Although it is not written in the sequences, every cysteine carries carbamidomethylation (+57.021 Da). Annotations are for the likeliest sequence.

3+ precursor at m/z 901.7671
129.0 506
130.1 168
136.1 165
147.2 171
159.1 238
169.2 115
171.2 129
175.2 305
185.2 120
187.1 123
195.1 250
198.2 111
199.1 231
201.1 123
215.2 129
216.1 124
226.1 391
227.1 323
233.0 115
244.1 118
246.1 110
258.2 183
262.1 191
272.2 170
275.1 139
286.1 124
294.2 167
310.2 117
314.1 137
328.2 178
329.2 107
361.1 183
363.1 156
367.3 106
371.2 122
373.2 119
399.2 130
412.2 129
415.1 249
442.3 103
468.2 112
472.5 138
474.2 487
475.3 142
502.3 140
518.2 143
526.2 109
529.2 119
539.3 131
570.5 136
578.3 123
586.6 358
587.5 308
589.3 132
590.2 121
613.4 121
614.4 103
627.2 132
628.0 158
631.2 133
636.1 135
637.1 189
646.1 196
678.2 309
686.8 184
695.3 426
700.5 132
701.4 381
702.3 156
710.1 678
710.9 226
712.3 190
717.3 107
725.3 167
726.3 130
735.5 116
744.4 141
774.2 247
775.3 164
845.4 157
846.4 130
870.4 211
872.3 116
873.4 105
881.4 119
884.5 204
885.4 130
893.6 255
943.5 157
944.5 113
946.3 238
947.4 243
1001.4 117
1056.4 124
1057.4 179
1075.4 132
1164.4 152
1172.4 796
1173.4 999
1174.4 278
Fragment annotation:
| m/z | ion |
|---|---|
| 175.2 | y1 |
| 361.1 | y3 |
| 474.2 | y4 |
| 589.3 | y5 |
| 717.3 | y6 |
| 774.2 | y7 |
| 845.4 | y8 |
| 946.3 | y9 |
| 1075.4 | y10 |
| 586.6 | y11 2+ |
| 226.1 | b2 |
| 468.2 | b4 |
| 539.3 | b5 |
| 725.3 | b6 |
| 363.1 | b6 2+ |
| 1056.4 | b8 |
| 710.1 | b11 2+ |
| 286.1 | y2-H2O |
| 1057.4 | y10-H2O |
| 1172.4 | y11 or b20 2+ |
| 159.1 | imm W |
| 475.3 | y4 M+1 |
First choice: KPQNAWW[+31.9898]LTNM[+15.9949]IPETAGQDIGER
Estimated probability: 85%
Also possible: none of these - 15%
Modifications: dioxidation on W7 and oxidation on M11
Molecular formula: C117H179N33O39S
Monoisotopic mass: 2702.2759 Da
Precursor error: +1.3 ppm
Intensity explained: 29%
Source protein: Putative virion structural protein 24 (SPN3US_0255, G5DEZ8)
Protein positions: 186-208
Protein's organism: Salmonella phage

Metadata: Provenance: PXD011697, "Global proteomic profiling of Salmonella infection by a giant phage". Sample source (organism): Salmonella phage SPN3US. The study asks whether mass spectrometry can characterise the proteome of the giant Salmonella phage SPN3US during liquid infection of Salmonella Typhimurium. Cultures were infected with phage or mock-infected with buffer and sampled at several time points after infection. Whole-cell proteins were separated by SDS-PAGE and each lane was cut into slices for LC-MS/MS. Conditions of this sample: material: cells; medium: M9CA medium with glucose. Proteolytic enzyme: trypsin. Tandem mass spectra were obtained on Orbitrap Fusion Lumos. Fragment masses are of low resolution, good to about 0.5 m/z.